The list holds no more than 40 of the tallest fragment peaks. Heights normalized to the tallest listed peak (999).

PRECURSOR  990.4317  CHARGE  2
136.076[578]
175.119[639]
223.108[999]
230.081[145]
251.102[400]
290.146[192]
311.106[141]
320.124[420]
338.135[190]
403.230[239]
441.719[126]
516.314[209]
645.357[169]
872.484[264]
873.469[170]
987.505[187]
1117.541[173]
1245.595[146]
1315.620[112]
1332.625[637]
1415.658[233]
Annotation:
ion	m/z
a2	223.108
y1	175.119
y11	1332.625
imm Y	136.076
b3-H2O	320.124
b2	251.102
y3	403.230
y12-CH4SO	1415.658
y4	516.314
y2	290.146
b3	338.135
y9	1117.541
y7	873.469
y5	645.357
y10	1245.595
internal YM(+15.99)	311.106
Likeliest peptide: SYSYM(+15.99)SQEDVQ(+0.98)ELLDR [20%]; else SYSYM(+15.99)SQ(+0.98)EDVQELLDR [20%]
The doubt is over which residue is modified.

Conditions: The sample under study is from Rattus norvegicus. Sample details: method: nanoLC-MS/MS, data-dependent acquisition, label-free. Protease used: trypsin.